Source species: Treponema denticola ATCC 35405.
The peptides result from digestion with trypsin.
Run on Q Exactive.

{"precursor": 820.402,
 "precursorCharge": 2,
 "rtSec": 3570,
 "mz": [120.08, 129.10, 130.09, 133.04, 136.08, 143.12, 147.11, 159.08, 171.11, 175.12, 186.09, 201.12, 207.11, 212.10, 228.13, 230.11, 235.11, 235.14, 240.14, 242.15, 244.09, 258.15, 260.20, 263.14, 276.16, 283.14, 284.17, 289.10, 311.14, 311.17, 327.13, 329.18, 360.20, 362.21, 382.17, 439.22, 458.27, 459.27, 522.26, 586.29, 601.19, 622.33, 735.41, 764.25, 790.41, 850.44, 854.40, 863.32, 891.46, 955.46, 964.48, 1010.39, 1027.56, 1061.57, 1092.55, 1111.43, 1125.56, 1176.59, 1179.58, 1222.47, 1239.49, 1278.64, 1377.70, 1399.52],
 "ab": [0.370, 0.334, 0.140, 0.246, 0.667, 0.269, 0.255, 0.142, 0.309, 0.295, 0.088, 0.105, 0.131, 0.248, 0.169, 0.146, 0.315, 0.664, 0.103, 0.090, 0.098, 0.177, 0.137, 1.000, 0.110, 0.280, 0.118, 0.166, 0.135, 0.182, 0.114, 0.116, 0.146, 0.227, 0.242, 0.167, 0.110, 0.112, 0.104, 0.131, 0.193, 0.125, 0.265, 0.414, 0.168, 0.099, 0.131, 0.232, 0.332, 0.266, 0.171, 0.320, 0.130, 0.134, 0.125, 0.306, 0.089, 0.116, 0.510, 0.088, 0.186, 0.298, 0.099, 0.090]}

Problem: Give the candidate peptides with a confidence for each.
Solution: VAGTADGITGFQM(+15.99)DIK
P(correct): 99%

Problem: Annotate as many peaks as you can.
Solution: 120.08 imm(F), 129.10 y1-H2O, 891.46 y8-CH4SO, 171.11 b2, 143.12 a2, 955.46 y8, 147.11 y1, 311.17 b4-H2O, 228.13 b3, 790.41 y7-CH4SO, 130.09 y1-NH3, 260.20 y2, 329.18 b4, 1176.59 y11-CH4SO, 522.26 y4, 1125.56 y10